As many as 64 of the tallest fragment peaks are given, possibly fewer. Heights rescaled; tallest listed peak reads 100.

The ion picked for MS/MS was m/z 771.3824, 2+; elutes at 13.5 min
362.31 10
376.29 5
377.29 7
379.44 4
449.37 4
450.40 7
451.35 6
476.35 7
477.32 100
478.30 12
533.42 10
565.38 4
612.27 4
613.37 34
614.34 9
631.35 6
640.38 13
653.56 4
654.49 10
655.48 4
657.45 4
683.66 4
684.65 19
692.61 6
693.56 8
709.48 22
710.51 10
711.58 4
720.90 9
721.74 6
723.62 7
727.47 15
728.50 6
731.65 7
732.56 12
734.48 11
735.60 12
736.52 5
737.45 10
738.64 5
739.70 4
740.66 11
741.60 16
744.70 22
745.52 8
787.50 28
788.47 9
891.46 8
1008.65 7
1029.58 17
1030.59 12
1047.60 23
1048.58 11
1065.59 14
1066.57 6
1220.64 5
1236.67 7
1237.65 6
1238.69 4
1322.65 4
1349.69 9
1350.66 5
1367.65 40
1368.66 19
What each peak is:
* 787.50 = y8
* 1065.59 = y10
* 533.42 = y10^2
* 362.31 = b1
* 477.32 = b2
* 640.38 = b3
* 1367.65 = b11
* 1047.60 = y10-18
* 737.45 = b4-18
* 1349.69 = b11-18
* 449.37 = a2
* 727.47 = a4
* 478.30 = b2+i
* 738.64 = b4-18+i
* 788.47 = y8+i
* 1066.57 = y10+i
* 1368.66 = b11+i
Ranking:
1) (itraq8)-GDYDGIGGRGDR, probability 90%
Theoretical neutral mass: 1540.7537 Da | Precursor mass error: -2.2 ppm | Share of listed intensity explained: 44% | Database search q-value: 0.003 | Order taken from the database: G5-D11

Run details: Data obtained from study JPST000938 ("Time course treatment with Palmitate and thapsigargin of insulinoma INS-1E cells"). The specimen is from Rattus rattus. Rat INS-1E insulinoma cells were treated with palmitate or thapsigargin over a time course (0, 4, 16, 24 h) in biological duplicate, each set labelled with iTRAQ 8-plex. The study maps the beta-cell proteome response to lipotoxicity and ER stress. Sample conditions: material: INS-1E insulinoma cells; strain: INS-1E. Proteolytic enzyme: trypsin. Instrument and fragmentation method: LTQ Orbitrap Velos, CID. Fragment m/z values are accurate only to about 0.5.